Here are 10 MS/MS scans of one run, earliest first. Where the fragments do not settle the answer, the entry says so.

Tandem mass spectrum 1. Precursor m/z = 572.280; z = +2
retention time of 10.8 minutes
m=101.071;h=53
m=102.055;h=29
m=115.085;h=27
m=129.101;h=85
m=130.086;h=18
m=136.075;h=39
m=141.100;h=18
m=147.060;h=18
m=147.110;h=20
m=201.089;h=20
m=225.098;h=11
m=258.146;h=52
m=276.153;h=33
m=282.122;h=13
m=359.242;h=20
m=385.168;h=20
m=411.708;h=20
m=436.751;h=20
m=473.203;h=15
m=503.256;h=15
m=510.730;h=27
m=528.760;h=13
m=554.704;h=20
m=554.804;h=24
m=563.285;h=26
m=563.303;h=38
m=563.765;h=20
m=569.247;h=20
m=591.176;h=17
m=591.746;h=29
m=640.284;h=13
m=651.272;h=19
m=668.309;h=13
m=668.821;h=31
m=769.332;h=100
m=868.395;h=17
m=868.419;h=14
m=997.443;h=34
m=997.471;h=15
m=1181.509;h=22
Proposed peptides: no reliable match

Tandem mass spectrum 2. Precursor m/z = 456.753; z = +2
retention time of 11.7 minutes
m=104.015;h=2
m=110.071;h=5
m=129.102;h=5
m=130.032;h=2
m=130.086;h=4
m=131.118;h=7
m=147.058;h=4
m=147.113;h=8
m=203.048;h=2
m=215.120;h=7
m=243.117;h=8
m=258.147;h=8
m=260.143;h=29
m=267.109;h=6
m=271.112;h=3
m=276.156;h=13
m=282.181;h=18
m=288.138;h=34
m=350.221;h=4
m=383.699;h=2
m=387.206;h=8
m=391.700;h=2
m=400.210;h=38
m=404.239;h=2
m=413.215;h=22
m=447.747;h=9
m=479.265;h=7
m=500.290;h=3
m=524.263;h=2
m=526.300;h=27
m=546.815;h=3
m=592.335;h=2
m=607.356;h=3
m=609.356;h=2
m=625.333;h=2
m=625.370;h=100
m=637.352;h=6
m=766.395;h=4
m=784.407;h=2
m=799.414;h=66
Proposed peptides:
* LC(pam)VLHEK - highly likely
Fragment annotation:
625.370: y5
799.414: y6
400.210: y6++
288.138: b2
260.143: a2
526.300: y4
413.215: y3
276.156: y2
447.747: precursor-H2O++
147.113: y1
387.206: b3
258.147: y2-H2O
479.265: internal-VLHE
637.352: b5
267.109: internal-HE
129.102: y1-H2O
110.071: H immonium
350.221: internal-VLH
766.395: b6
130.086: y1-NH3
500.290: b4
607.356: y5-H2O
609.356: a5
391.700: y6-NH3++
524.263: internal-C(pam)VLH
383.699: b6++

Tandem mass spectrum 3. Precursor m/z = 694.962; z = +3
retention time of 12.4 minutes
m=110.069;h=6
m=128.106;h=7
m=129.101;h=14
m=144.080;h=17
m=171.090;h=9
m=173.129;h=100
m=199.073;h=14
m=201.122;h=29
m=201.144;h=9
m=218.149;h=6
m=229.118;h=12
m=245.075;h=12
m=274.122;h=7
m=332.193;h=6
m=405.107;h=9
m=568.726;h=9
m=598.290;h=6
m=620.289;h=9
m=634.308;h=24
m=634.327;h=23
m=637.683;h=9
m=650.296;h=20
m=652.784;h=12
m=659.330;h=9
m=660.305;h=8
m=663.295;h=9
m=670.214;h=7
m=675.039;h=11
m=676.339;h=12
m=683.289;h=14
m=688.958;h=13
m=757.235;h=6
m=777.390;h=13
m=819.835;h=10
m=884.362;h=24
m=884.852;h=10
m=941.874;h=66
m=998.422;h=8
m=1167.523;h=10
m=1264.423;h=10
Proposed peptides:
* SLDEC(pam)C(cam)HSESSTAC(cam)LNAK - more likely than not
Fragment annotation:
173.129: a2
941.874: y16++
201.122: b2
884.362: y15++
129.101: y1-H2O
688.958: precursor-H2O+++
777.390: y7
676.339: y6
245.075: internal-DE
229.118: internal-LD
1167.523: y11
819.835: y14++
659.330: y6-NH3
998.422: y17++
274.122: internal-C(cam)L
110.069: H immonium
332.193: y3
218.149: y2

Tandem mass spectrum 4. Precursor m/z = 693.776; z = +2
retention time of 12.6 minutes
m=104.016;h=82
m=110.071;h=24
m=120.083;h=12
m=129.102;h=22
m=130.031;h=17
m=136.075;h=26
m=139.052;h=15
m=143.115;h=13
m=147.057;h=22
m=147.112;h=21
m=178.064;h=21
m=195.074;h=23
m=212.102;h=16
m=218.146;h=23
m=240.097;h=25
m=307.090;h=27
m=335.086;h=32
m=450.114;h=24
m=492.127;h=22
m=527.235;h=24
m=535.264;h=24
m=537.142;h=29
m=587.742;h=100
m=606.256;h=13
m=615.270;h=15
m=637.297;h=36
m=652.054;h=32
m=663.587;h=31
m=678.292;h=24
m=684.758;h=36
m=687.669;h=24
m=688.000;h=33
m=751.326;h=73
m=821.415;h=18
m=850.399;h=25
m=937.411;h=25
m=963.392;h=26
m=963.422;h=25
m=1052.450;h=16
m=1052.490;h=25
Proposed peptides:
* C(pam)C(cam)DSVSEDC(cam)IK - highly likely
Fragment annotation:
751.326: y6
684.758: precursor-H2O++
335.086: b2
537.142: b4
307.090: a2
850.399: y7
937.411: y8
450.114: b3
535.264: y4
129.102: y1-H2O
147.057: a1
147.112: y1
1052.450: y9

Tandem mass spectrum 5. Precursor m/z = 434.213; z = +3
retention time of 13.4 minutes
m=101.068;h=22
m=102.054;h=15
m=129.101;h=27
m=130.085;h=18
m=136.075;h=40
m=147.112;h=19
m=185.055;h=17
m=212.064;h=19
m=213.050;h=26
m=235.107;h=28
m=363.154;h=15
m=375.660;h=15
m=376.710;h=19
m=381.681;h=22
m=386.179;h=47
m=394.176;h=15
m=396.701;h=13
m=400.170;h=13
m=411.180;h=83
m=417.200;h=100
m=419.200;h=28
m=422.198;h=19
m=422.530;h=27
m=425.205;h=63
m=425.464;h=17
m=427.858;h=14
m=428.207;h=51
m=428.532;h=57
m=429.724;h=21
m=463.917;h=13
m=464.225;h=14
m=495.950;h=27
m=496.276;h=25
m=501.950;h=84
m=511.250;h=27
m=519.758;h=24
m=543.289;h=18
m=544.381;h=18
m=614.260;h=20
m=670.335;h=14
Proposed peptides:
* DFHVDEQT(-h2o)TVK - less likely
* DFHVDEQTT(-h2o)VK - less likely
* DFHVDE(-h2o)QTTVK - less likely
Localization is not certain.
Fragment annotation, assuming the first:
428.532: precursor-NH3+++
428.207: precursor-H2O+++
235.107: a2
129.101: y1-H2O
511.250: y9-NH3++
519.758: y9++
614.260: b5
147.112: y1
130.085: y1-NH3
102.054: E immonium
363.154: b6-H2O++
670.335: y6-NH3

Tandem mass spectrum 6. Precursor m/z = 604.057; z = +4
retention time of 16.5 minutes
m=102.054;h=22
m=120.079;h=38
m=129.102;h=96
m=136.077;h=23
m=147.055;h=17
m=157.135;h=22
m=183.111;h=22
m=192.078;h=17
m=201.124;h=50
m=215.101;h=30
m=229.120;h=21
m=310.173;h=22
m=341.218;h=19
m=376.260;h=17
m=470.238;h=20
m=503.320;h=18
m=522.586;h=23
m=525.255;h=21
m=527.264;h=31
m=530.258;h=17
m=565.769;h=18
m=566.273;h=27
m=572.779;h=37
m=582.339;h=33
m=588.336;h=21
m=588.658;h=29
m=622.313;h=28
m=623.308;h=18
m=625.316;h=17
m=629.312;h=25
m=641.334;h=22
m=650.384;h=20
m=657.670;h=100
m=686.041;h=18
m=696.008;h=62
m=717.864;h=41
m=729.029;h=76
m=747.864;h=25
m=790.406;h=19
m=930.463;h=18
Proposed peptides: no confident match

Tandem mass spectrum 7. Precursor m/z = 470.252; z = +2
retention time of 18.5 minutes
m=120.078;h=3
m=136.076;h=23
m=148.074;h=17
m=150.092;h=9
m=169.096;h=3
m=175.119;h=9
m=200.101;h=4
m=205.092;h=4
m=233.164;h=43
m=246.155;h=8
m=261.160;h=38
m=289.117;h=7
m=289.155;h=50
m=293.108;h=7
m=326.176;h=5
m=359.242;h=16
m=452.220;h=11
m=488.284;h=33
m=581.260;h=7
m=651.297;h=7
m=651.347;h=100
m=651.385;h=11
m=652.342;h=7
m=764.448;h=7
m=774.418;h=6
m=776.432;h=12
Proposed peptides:
* (fo)-FIYEIAR - more likely than not
Fragment annotation:
651.347: y5
289.155: b2
261.160: a2
488.284: y4
136.076: Y immonium
148.074: a1
359.242: y3
452.220: b3
175.119: y1
246.155: y2
581.260: b4
326.176: y5++
120.078: F immonium

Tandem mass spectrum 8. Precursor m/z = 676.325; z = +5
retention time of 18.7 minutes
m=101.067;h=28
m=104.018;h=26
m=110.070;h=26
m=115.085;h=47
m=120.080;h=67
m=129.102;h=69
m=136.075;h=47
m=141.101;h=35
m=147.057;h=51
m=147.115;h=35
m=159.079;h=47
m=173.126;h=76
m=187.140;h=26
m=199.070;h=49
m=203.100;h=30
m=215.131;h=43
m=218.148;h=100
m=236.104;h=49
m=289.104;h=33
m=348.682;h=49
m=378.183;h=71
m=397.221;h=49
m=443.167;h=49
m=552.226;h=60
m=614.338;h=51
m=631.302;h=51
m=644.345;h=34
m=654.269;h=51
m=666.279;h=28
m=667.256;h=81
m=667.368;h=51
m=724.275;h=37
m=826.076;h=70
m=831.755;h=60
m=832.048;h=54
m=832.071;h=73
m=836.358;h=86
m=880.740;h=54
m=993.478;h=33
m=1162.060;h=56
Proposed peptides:
* SLHTLFGDKLC(cam)TVATLRETYGEM(ox)ADC(pam)C(cam)AK - about even
Fragment annotation:
218.148: y2
667.256: y5
173.126: a2
378.183: y3
129.102: y1-H2O
120.080: F immonium
552.226: y4
831.755: b22+++
443.167: y7++
136.075: Y immonium
724.275: y12-NH3++
147.115: y1
101.067: y2-NH3++
110.070: H immonium

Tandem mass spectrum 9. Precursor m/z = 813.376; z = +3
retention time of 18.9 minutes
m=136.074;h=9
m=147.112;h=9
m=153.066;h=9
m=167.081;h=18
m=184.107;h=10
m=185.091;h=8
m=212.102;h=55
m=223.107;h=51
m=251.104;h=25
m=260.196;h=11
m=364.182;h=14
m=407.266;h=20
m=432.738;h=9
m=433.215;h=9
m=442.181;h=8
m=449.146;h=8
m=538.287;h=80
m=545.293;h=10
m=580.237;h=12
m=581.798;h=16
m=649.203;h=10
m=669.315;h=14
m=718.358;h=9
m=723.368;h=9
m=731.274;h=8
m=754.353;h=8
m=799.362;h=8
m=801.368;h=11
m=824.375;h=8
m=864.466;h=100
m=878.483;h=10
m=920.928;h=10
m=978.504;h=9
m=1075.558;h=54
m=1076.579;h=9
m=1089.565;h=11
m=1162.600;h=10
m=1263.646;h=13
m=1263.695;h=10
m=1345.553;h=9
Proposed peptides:
* SYLSM(ox)VGSC(cam)C(pam)TSPNPTVC(cam)FLK - highly likely
Fragment annotation:
864.466: y7
538.287: y9++
212.102: internal-PN
1075.558: y9
223.107: a2
251.104: b2
407.266: y3
167.081: internal-SP-H2O
581.798: y10++
364.182: b3
1263.646: y11
580.237: b5-H2O
260.196: y2
1162.600: y10
184.107: internal-PN-CO
920.928: y16++
147.112: y1
718.358: internal-PTVC(cam)FL
432.738: y7++
433.215: b4-H2O
978.504: y8
136.074: Y immonium
754.353: b7
799.362: y13++
185.091: internal-SP

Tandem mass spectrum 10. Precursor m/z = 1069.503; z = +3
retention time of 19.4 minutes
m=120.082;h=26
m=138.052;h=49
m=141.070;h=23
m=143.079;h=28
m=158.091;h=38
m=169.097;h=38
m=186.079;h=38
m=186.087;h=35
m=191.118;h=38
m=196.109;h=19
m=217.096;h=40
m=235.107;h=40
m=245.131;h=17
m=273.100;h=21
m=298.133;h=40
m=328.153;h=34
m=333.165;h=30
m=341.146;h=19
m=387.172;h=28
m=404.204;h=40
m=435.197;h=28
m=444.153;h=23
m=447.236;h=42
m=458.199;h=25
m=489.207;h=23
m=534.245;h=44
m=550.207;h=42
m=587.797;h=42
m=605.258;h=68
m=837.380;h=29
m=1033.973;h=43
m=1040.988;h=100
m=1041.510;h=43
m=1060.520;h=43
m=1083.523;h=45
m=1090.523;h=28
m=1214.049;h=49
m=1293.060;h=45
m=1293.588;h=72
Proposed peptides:
* AAANFFSASC(cam)VPC(pam)ADQSSFPKLC(cam)QLC(cam)AGK - less likely
Fragment annotation:
1040.988: y18++
605.258: b6-NH3
1214.049: y21++
1293.060: y23++
1060.520: y9-NH3
587.797: y10++
328.153: b4
143.079: b2
435.197: y4
1090.523: y19++
120.082: F immonium
458.199: b5-NH3
196.109: b3-H2O

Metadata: Material from Homo sapiens was analysed. Recorded for this sample: strain: SH-SY5Y; material: culture medium (secretome); differentiation: retinoic acid and BDNF; dose: 100 µg/mL; medium: DMEM with 10% FBS; method: nanoLC ZenoTOF 7600 DDA. Proteins were digested with trypsin. Peptides were fragmented with HCD.